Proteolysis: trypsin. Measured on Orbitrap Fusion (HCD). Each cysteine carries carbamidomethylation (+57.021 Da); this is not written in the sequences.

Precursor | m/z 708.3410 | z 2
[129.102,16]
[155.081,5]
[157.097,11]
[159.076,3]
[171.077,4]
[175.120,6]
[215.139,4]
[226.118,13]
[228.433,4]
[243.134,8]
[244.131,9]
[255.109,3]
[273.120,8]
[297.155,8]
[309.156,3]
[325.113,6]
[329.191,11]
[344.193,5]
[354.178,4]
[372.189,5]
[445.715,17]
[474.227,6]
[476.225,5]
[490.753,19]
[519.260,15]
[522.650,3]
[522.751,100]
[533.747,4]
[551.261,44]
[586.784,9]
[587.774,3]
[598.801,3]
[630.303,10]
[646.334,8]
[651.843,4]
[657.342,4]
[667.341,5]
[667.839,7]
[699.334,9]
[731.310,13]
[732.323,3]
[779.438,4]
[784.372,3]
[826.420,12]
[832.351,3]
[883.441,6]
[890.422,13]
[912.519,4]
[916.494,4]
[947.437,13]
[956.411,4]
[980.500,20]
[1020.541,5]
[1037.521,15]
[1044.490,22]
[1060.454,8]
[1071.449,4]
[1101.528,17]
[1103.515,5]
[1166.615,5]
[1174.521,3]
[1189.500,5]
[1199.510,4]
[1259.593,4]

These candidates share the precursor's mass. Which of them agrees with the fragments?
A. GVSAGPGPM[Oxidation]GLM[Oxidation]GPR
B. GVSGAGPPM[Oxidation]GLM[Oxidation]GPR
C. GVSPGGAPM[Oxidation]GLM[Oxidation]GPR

Answer: A
Matched b and y ion counts: 18 for A, 14 for B and 11 for C.

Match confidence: 99%
Fragment assignments: 129.102 is a2; 155.081 is internal GP; 157.097 is b2; 159.076 is internal SA; 175.120 is y1; 226.118 is b3-H2O; 244.131 is b3; 297.155 is b4-H2O; 309.156 is internal GPGP; 329.191 is y3; 344.193 is a5; 354.178 is b5-H2O; 372.189 is b5; 445.715 is y8 2+; 474.227 is y9 2+; 476.225 is y4; 490.753 is y10-CH4SO 2+; 519.260 is y11-CH4SO 2+; 522.751 is y10 2+; 551.261 is y11 2+; 586.784 is y12 2+; 630.303 is y13 2+; 646.334 is y6; 699.334 is prec-H2O 2+; 826.420 is y8-CH4SO; 883.441 is y9-CH4SO; 890.422 is y8; 947.437 is y9; 980.500 is y10-CH4SO; 1037.521 is y11-CH4SO; 1044.490 is y10; 1101.528 is y11; 1259.593 is y13